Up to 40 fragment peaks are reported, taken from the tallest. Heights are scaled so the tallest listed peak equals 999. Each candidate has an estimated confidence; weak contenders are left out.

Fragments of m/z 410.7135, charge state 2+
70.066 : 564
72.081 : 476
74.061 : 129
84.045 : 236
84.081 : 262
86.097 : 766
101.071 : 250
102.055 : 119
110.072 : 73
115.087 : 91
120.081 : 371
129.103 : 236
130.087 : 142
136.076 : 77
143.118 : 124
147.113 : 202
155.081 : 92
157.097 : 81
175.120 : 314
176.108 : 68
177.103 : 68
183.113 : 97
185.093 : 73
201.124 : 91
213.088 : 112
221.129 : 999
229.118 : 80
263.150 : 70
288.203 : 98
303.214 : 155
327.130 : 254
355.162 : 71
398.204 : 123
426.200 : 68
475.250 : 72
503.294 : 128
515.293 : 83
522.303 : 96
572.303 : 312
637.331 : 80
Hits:
1) TFPDNVK: 0.90
PTMs: none | Mass error: -0.3 ppm | Protein's organism: Homo sapiens | Measured neutral mass: 819.412 Da | Order not shown by the fragments: T1-F2, D4-V6
Fragment annotation: a2 (221.129), imm P (70.066), imm V (72.081), imm F (120.081), y5 (572.303), imm K-NH3 (84.081), int. PDN (327.130), y1-H2O (129.103), y1 (147.113), y1-NH3 (130.087), a1 (74.061), int. PD (213.088), int. PD-CO (185.093), y4 (475.250), int. PDNV (426.200)

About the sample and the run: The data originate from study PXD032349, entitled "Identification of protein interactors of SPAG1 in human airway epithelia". The biological material was derived from Homo sapiens. The protease used was trypsin. Spectra were recorded on Q Exactive HF using HCD fragmentation.